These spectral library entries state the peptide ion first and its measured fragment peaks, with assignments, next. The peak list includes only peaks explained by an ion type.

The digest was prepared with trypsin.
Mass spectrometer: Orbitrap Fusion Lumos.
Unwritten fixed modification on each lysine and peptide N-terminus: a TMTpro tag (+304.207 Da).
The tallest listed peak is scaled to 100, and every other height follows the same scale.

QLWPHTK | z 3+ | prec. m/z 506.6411
1. 110.071(7) "imm. H"
2. 159.091(40) "imm. W"
3. 207.124(11) "internal-PH-CO"
4. 235.119(23) "internal-PH"
5. 300.170(3) "internal-LW"
6. 305.214(6) "cleaved tag"
7. 336.211(19) "y(3)-H2O^2"
8. 345.216(15) "y(3)^2"
9. 384.738(12) "y(4)-H2O^2"
10. 393.742(13) "y(4)^2"
11. 405.278(6) "a(1)"
12. 433.272(64) "b(1)"
13. 451.319(27) "y(1)"
14. 483.777(4) "b(5)^2"
15. 486.784(1) "y(5)^2"
16. 500.636(6) "p-H2O^3"
17. 518.361(13) "a(2)"
18. 534.356(10) "y(2)-H2O"
19. 546.356(100) "b(2)"
20. 552.367(60) "y(2)"
21. 671.417(6) "y(3)-H2O"
22. 689.425(22) "y(3)"
23. 704.440(19) "a(3)"
24. 732.435(42) "b(3)"
25. 768.465(6) "y(4)-H2O"
26. 786.478(32) "y(4)"
27. 966.541(2) "b(5)"
Match confidence: 0.99

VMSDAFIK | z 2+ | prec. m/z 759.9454
1. 305.214(25) "cleaved tag"
2. 376.288(32) "a(1)"
3. 404.283(80) "b(1)"
4. 451.320(100) "y(1)"
5. 535.323(26) "b(2)"
6. 564.403(44) "y(2)"
7. 594.360(4) "a(3)"
8. 622.355(12) "b(3)"
9. 711.471(29) "y(3)"
10. 737.382(74) "b(4)"
11. 750.938(5) "p-H2O^2"
12. 780.424(5) "a(5)"
13. 782.509(46) "y(4)"
14. 808.419(44) "b(5)"
15. 897.533(11) "y(5)"
16. 927.493(12) "a(6)"
17. 955.487(77) "b(6)"
18. 984.569(20) "y(6)"
19. 1040.570(5) "a(7)"
20. 1068.571(44) "b(7)"
21. 1115.609(36) "y(7)"
Match confidence: 0.99

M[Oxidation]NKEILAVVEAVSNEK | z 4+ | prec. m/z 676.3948
1. 229.117(6) "internal-VE"
2. 300.153(5) "internal-VEA"
3. 451.320(34) "y(1)"
4. 499.800(8) "b(3)^2"
5. 564.322(30) "b(4)^2"
6. 580.362(16) "y(2)"
7. 620.862(46) "b(5)^2"
8. 694.405(18) "y(3)"
9. 712.923(100) "b(7)^2"
10. 762.459(53) "b(8)^2"
11. 764.412(9) "y(4)-NH3"
12. 781.439(30) "y(4)"
13. 811.992(14) "b(9)^2"
14. 876.513(15) "b(10)^2"
15. 877.016(20) "b(10)^2 M+1"
Match confidence: 0.99

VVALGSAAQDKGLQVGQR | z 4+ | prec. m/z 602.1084
1. 175.119(10) "y(1)"
2. 305.214(13) "cleaved tag"
3. 360.199(8) "y(3)"
4. 376.288(6) "a(1)"
5. 404.283(22) "b(1)"
6. 459.266(10) "y(4)"
7. 503.351(36) "b(2)"
8. 574.388(100) "b(3)"
9. 587.322(12) "y(5)"
10. 595.371(18) "y(8)^2"
11. 652.884(22) "y(9)^2"
12. 687.474(14) "b(4)"
13. 716.914(20) "y(10)^2"
14. 744.497(11) "b(5)"
15. 752.433(23) "y(11)^2"
16. 757.432(18) "y(7)"
17. 813.514(13) "b(6)-H2O"
18. 831.463(6) "y(13)^2"
19. 859.977(14) "y(14)^2"
Match confidence: 0.99

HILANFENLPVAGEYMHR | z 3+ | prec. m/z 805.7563
1. 262.117(5) "internal-NF"
2. 268.165(4) "internal-PVA"
3. 277.117(4) "internal-FE"
4. 278.183(8) "b(2)^2"
5. 305.214(9) "cleaved tag"
6. 334.723(20) "b(3)^2"
7. 370.242(29) "b(4)^2"
8. 391.159(7) "internal-NFE"
9. 414.278(7) "a(1)"
10. 427.263(55) "b(5)^2"
11. 442.272(41) "b(1)"
12. 500.798(30) "b(6)^2"
13. 530.253(10) "y(9)^2"
14. 555.356(40) "b(2)"
15. 556.807(7) "b(7)-NH3^2"
16. 565.319(31) "b(7)^2"
17. 606.281(11) "y(4)"
18. 613.826(12) "b(8)-NH3^2"
19. 622.342(17) "b(8)^2"
20. 668.440(25) "b(3)"
21. 678.883(9) "b(9)^2"
22. 739.477(20) "b(4)"
23. 792.344(20) "y(6)"
24. 853.520(14) "b(5)"
25. 863.382(34) "y(7)"
26. 962.452(14) "y(8)"
27. 1000.589(6) "b(6)"
28. 1042.480(8) "y(9)-NH3"
29. 1059.500(100) "y(9)"
30. 1129.631(8) "b(7)"
31. 1172.593(5) "y(10)"
32. 1243.675(8) "b(8)"
33. 1286.636(7) "y(11)"
Match confidence: 0.99